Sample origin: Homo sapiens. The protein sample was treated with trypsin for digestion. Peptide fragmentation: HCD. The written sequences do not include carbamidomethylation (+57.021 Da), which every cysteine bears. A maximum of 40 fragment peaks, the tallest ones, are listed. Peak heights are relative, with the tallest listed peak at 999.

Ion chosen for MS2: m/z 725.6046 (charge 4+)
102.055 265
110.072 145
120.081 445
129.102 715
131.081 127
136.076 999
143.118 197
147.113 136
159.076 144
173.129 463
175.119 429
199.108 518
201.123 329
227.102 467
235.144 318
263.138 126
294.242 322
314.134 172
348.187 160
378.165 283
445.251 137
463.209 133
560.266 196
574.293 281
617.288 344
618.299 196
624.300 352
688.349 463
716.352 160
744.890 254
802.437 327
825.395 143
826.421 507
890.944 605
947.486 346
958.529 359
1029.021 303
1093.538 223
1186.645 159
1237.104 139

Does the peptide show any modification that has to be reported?
No, none.

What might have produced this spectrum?
LSPESAEEYIEYLKSSDRLDEAAQR
Confidence in the match: 99%

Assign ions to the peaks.
175.119	y1
445.251	y4
574.293	y5
624.300	y11^2
688.349	y12^2
744.890	y13^2
826.421	y14^2
890.944	y15^2
947.486	y16^2
1029.021	y17^2
1093.538	y18^2
1237.104	y21^2
201.123	b2
173.129	a2
131.081	int SA-CO
159.076	int SA
199.108	int PE-CO
227.102	int PE
314.134	int SPE
102.055	imm. E
136.076	imm. Y

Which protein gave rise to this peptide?
Pre-mRNA-splicing factor SYF1 (XAB2, Q9HCS7), residues 175 to 199.